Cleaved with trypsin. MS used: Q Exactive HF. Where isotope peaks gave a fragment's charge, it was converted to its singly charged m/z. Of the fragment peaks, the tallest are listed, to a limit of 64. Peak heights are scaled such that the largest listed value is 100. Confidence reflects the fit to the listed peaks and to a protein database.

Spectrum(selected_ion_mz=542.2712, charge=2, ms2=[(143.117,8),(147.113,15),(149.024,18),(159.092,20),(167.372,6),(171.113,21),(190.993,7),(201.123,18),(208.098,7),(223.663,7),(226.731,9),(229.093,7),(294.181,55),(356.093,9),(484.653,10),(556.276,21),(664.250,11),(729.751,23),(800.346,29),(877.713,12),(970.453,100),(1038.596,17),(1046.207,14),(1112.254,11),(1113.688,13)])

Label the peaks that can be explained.
m/z 970.453: y8
m/z 294.181: y2
m/z 800.346: y6
m/z 171.113: b2
m/z 556.276: y4
m/z 147.113: y1
m/z 143.117: a2

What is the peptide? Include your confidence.
LGLEDFDFK
Confidence: 0.99

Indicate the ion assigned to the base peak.
The signal at m/z 970.453 corresponds to y8, namely the last 8 residues (GLEDFDFK), charge 1+.

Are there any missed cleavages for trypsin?
No missed sites.